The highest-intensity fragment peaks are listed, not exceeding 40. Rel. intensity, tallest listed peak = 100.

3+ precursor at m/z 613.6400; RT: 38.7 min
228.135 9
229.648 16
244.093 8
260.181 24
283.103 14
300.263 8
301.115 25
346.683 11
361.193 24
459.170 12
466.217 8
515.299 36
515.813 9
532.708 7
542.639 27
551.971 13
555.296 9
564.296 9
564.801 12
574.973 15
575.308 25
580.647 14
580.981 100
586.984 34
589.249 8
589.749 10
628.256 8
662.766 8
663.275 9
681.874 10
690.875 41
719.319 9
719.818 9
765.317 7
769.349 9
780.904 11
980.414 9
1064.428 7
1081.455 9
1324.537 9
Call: DR[+6.0201]T[+79.9663]PPHLLYSDR[+6.0201]DR[+6.0201]
Match probability: 0.85
Close rivals: none of these (0.15)
Modifications: a heavy SILAC label on R2, phosphorylation on T3, a heavy SILAC label on R12 and a heavy SILAC label on R14 | Elemental formula: C56[13C]18H118N25O27P | Theoretical neutral mass: 1837.8970 Da | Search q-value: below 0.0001 | From protein: Putative RNA-binding protein 15B (RBM15B, Q8NDT2) | Order not fixed by the main ion series: D1-T3, P4-D11, R12-R14
Assignments: 229.648 y3++ | 690.875 y11++ | 459.170 b3 | 681.874 y11-H2O++ | 361.193 b3-H3PO4 | 555.296 b5-H3PO4 | 346.683 b6-H3PO4++ | 780.904 b13-H3PO4++ | 580.981 precursor-H3PO4+++

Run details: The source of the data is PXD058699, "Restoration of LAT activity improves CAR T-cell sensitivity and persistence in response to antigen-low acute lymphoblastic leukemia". Sample from Homo sapiens. Recorded for this sample: strain: Jurkat (CD22BBz CAR clone) co-incubated with NALM6; material: cells; time: 15 min co-incubation; extract: phosphopeptides (TiO2 and Fe-NTA enrichment); fraction: high pH fraction 5. The digestion used trypsin. The peptide ions were fragmented by HCD; the mass spectrometer was Q Exactive HF-X.